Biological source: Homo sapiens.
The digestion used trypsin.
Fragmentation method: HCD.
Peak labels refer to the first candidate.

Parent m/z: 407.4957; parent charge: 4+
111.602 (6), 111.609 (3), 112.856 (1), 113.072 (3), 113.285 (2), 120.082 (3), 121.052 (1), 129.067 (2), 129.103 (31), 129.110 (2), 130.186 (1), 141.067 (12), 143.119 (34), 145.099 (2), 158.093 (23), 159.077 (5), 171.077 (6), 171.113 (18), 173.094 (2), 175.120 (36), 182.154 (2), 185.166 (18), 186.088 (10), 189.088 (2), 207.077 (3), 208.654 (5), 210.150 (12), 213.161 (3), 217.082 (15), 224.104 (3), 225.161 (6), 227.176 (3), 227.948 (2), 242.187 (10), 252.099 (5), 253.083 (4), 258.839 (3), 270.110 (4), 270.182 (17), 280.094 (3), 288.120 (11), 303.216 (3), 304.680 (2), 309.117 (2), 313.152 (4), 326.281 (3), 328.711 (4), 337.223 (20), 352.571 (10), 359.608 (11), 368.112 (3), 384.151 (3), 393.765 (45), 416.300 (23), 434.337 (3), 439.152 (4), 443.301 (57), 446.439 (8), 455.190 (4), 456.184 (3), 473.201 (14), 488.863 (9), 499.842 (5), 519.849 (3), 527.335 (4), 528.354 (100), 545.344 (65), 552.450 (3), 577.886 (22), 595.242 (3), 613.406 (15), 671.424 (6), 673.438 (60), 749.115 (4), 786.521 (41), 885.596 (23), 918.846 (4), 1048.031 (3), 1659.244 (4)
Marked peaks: 175.120 is y1 | 303.216 is y2 | 416.300 is y3 | 208.654 is y3 2+ | 545.344 is y4 | 673.438 is y5 | 337.223 is y5 2+ | 786.521 is y6 | 393.765 is y6 2+ | 885.596 is y7 | 443.301 is y7 2+ | 499.842 is y8 2+ | 528.354 is y9 2+ | 352.571 is y9 3+ | 577.886 is y10 2+ | 613.406 is y11 2+ | 186.088 is b2 | 473.201 is b5 | 527.335 is y4-H2O | 328.711 is y5-NH3 2+ | 270.110 is b3-NH3 | 384.151 is b4-H2O | 455.190 is b5-H2O | 158.093 is a2 | 143.119 is int. AV-CO | 145.099 is int. AT-CO | 171.113 is int. AV | 173.094 is int. AT | 185.166 is int. IV-CO | 189.088 is int. TD-CO | 213.161 is int. IV | 217.082 is int. TD | 242.187 is int. LK | 270.182 is int. VGI | 288.120 is int. ATD
Peptide matches:
#1 NATDAVGIVLKELKR, 99%
Formula: C71H127N21O22; Calculated mass: 1625.9465 Da; Bonds covered: 12 of 14